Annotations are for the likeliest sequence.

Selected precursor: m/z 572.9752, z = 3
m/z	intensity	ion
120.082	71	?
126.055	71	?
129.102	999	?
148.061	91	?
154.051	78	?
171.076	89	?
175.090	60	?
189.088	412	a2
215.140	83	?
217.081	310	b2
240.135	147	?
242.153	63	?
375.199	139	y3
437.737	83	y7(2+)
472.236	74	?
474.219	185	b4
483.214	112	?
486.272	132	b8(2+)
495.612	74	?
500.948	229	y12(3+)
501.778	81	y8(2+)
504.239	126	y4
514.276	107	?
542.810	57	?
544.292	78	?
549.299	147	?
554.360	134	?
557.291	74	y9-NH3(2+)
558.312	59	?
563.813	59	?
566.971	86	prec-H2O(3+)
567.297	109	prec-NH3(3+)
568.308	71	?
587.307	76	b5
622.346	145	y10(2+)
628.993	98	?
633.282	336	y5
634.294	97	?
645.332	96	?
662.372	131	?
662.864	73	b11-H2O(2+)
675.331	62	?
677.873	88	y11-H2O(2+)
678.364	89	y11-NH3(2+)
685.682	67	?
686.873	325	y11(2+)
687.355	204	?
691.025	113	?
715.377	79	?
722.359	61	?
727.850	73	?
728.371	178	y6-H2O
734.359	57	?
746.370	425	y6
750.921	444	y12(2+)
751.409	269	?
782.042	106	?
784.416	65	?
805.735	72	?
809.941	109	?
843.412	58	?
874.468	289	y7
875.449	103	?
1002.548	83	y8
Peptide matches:
#1 SEKEIQKKIEEERA	99%
Chemical formula: C72H125N21O27
Monoisotopic mass: 1715.9054 Da
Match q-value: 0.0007
From protein: Nexilin (NEXN, Q0ZGT2)
Protein's organism: Homo sapiens
Measured neutral mass: 1715.904 Da
Residues whose order the peaks leave open: S1-E2, E12-A14

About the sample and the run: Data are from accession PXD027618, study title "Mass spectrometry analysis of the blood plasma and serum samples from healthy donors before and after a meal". Sample source (organism): Homo sapiens. Sample details: material: blood serum; clinical group: healthy; extract: endogenous peptides (below 10 kDa ultrafiltrate, C18 desalted). The analysis was done without digesting the sample with a protease. Acquired on Q Exactive HF.